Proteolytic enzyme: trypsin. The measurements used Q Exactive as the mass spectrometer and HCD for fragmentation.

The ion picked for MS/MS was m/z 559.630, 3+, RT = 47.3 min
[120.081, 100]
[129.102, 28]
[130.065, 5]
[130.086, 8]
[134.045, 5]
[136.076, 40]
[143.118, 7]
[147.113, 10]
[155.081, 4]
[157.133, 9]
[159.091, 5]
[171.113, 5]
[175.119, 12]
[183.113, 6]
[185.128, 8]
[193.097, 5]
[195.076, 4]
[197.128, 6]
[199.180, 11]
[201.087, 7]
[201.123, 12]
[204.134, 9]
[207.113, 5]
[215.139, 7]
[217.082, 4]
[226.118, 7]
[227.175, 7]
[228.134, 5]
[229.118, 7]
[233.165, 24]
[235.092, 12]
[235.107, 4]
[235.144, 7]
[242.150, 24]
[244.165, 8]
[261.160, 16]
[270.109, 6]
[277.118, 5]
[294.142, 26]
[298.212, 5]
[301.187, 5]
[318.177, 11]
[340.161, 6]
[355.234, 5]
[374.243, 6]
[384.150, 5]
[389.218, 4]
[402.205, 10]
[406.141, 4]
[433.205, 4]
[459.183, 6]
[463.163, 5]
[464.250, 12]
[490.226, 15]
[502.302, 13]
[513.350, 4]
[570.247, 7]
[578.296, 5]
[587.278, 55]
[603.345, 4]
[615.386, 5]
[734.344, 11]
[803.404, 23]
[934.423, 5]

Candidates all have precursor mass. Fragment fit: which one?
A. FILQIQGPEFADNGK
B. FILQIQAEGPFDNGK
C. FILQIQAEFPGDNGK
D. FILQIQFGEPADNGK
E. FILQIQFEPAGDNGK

Answer: C, FILQIQAEFPGDNGK.

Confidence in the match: 99%
Fragment matches: {"immonium F": 120.081, "y1-18": 129.102, "y1-17": 130.086, "y1": 147.113, "int(PG)": 155.081, "int(IL-28)": 199.180, "int(AE)": 201.087, "y2": 204.134, "int(IL)": 227.175, "a2": 233.165, "int(LQ)": 242.150, "b2": 261.160, "int(PGD)": 270.109, "int(EF)": 277.118, "y6^2": 294.142, "y3": 318.177, "int(ILQ)": 355.234, "b3": 374.243, "int(PGDN)": 384.150, "y4": 433.205, "y5": 490.226, "b4": 502.302, "y6-17": 570.247, "y6": 587.278, "b5": 615.386, "y7": 734.344, "y9": 934.423}